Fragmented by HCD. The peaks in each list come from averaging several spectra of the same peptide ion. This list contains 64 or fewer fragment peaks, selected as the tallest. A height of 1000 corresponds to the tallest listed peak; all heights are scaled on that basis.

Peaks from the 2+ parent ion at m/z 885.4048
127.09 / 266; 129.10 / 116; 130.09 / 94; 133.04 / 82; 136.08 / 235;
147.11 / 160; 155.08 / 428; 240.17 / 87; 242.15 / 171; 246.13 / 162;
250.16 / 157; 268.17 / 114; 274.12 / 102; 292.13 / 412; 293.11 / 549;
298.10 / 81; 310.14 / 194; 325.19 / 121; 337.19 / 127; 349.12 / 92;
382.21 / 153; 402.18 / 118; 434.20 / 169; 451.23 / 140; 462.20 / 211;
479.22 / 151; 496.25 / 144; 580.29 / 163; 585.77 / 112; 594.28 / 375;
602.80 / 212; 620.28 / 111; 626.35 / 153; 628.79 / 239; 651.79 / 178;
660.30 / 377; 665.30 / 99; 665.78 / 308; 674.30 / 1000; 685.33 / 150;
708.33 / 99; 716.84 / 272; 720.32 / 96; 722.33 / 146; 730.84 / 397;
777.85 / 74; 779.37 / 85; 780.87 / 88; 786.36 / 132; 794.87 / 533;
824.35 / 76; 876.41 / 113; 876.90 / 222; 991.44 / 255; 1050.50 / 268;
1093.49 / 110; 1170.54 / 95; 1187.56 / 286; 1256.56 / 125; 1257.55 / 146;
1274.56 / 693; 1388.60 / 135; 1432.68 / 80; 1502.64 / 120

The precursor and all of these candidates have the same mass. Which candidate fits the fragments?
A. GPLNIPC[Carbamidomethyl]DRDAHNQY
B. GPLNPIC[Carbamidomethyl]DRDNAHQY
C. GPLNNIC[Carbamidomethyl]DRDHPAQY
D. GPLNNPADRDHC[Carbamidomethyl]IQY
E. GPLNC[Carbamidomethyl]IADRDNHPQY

Selected: D, GPLNNPADRDHC[Carbamidomethyl]IQY. Ion matches (b and y): 8 for A, 8 for B, 10 for C, 17 for D and 8 for E.

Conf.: 99%
Fragment annotation: 310.14 is y(2), 720.32 is y(5), 991.44 is y(7), 1274.56 is y(10), 1388.60 is y(11), 1502.64 is y(12), 155.08 is b(2), 268.17 is b(3), 382.21 is b(4), 496.25 is b(5), 779.37 is b(8), 1050.50 is b(10), 1187.56 is b(11), 594.28 is b(11)^2, 674.30 is b(12)^2, 730.84 is b(13)^2, 794.87 is b(14)^2, 292.13 is y(2)-H2O, 293.11 is y(2)-NH3, 250.16 is b(3)-H2O, 479.22 is b(5)-NH3, 1170.54 is b(11)-NH3, 585.77 is b(11)-NH3^2, 665.30 is b(12)-H2O^2, 665.78 is b(12)-NH3^2, 722.33 is b(13)-NH3^2, 786.36 is b(14)-NH3^2, 127.09 is a(2), 240.17 is a(3), 876.90 is precursor-NH3^2, 242.15 is int. IQ, 246.13 is int. C[Carbamidomethyl]I-CO, 274.12 is int. C[Carbamidomethyl]I, 298.10 is int. HC[Carbamidomethyl], 325.19 is int. PLN, 402.18 is int. C[Carbamidomethyl]IQ, 133.04 is imm C(cam), 136.08 is imm Y